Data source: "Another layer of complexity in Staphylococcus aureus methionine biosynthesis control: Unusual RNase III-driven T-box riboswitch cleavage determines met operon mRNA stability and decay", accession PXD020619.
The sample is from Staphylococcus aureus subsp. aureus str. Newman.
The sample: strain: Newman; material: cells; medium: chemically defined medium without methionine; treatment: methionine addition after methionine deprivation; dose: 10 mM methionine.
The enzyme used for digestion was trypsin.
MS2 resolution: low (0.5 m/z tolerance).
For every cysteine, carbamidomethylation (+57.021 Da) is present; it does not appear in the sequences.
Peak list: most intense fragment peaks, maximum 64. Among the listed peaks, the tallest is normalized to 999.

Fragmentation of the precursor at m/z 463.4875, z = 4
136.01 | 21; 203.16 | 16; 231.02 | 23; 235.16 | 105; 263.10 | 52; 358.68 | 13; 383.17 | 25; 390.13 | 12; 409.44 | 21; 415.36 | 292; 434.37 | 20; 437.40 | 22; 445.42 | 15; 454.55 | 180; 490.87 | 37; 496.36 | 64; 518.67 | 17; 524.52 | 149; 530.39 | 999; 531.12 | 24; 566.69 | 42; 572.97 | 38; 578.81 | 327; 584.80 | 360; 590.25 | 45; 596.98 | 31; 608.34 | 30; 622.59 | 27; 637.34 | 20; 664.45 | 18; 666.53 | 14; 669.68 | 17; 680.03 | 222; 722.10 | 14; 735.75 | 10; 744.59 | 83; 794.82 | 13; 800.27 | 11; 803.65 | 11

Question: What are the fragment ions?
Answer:
mz,ion
383.17,y3+
496.36,y4+
622.59,y11++
415.36,y11+++
680.03,y12++
744.59,y13++
584.80,y15+++
263.10,b2+
608.34,b5+
596.98,b11++
524.52,y14-H2O+++
578.81,y15-H2O+++
590.25,b5-H2O+
235.16,a2+
637.34,a6+
136.01,Imm-Y

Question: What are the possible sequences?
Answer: VYTEDGKIDNGYIHVK (very strong, 99%)

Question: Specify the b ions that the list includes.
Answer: b2, b5 and b11.

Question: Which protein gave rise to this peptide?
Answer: N-acetylglucosamine-6-phosphate deacetylase (nagA, A0A0H3K7G5), residues 11 to 26.